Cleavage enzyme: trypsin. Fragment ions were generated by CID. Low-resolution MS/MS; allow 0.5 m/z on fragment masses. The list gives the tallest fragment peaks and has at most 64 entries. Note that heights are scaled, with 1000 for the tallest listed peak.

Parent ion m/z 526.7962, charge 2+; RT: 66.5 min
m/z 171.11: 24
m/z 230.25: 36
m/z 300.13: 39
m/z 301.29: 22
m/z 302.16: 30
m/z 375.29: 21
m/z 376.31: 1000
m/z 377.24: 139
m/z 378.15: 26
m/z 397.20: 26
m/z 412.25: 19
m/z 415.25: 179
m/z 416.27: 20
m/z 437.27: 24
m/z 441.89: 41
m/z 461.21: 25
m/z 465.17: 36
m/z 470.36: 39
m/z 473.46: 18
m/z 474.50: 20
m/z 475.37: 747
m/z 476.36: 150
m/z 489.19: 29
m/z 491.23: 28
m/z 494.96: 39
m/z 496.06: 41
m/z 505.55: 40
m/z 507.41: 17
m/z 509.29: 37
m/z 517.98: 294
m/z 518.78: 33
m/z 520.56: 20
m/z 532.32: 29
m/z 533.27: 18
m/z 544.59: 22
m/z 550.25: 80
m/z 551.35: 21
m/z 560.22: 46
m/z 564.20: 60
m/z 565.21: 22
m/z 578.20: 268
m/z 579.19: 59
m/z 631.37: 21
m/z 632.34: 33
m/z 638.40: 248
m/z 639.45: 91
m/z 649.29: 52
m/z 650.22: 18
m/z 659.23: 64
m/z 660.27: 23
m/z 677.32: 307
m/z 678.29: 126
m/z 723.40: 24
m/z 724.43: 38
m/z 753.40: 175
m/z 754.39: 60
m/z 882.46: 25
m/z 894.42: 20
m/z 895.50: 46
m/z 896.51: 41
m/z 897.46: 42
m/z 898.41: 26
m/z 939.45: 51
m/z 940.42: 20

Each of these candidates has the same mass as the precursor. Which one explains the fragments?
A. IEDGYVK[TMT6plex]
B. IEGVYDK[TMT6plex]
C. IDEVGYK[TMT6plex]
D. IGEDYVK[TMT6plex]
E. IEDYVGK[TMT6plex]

The answer is D, IGEDYVK[TMT6plex]. b and y ions that find a matching peak: 8 for A, 8 for B, 5 for C, 13 for D and 5 for E.

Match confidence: firm
Marked peaks: y1 376.31 | y2 475.37 | y3 638.40 | y4 753.40 | y5 882.46 | y6 939.45 | b2 171.11 | b3 300.13 | b4 415.25 | b5 578.20 | b6 677.32 | b4-H2O 397.20 | b5-H2O 560.22 | b6-H2O 659.23 | a5 550.25 | a6 649.29 | precursor-H2O++ 517.98 | b4 isotope 416.27 | y2 isotope 476.36 | b5 isotope 579.19 | y3 isotope 639.45 | b6-H2O isotope 660.27 | b6 isotope 678.29 | y4 isotope 754.39 | y6 isotope 940.42